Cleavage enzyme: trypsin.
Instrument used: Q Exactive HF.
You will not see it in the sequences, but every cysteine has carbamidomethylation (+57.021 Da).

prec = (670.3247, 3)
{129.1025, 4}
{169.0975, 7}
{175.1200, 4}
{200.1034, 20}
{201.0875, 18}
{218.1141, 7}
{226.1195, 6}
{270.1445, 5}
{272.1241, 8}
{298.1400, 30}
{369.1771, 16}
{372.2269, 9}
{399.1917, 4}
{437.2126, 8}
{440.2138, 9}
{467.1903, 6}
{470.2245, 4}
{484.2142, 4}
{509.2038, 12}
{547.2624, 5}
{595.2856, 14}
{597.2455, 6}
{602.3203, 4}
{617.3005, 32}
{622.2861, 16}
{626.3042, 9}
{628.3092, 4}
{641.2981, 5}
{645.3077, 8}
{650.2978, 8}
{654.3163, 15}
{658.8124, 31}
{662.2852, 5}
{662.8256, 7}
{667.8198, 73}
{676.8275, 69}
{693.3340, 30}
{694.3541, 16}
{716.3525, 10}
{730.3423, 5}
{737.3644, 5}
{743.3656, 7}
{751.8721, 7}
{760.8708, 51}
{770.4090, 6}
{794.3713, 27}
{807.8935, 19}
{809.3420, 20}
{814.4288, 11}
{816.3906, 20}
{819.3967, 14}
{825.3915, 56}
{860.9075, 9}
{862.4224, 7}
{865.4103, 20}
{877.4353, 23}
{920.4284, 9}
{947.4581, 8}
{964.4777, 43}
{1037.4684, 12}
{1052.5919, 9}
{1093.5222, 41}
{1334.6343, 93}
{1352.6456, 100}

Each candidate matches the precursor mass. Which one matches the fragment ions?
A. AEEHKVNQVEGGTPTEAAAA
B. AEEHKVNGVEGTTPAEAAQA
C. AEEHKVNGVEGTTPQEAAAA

Choice B, AEEHKVNGVEGTTPAEAAQA.

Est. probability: 99%
Matched peaks: 218.1141 = y2 +QA, 201.0875 = b2 +AE, 467.1903 = b4 +EH, 595.2856 = b5 +K, 298.1400 = b5^2+, 694.3541 = b6 +V, 865.4103 = b8 +NG, 964.4777 = b9 +V, 1093.5222 = b10 +E, 547.2624 = b10^2+, 626.3042 = b12^2+ +GT, 1352.6456 = b13 +T, 676.8275 = b13^2+, 760.8708 = b15^2+ +PA, 825.3915 = b16^2+ +E, 860.9075 = b17^2+ +A, 200.1034 = y2-H2O, 272.1241 = y3-NH3, 947.4581 = b9-NH3, 617.3005 = b12-H2O^2+, 1334.6343 = b13-H2O, 667.8198 = b13-H2O^2+, 716.3525 = b14-H2O^2+, 751.8721 = b15-H2O^2+, 816.3906 = b16-H2O^2+, 169.0975 = internal PA, 270.1445 = internal TPA, 369.1771 = internal PAEA, 440.2138 = internal PAEAA
Probable co-eluting peptide: HLDACETM(ox)GNATAICSDK [z=3] - 437.2126 = b4, 509.2038 = y4, 597.2455 = b5, 622.2861 = y5, 794.3713 = y7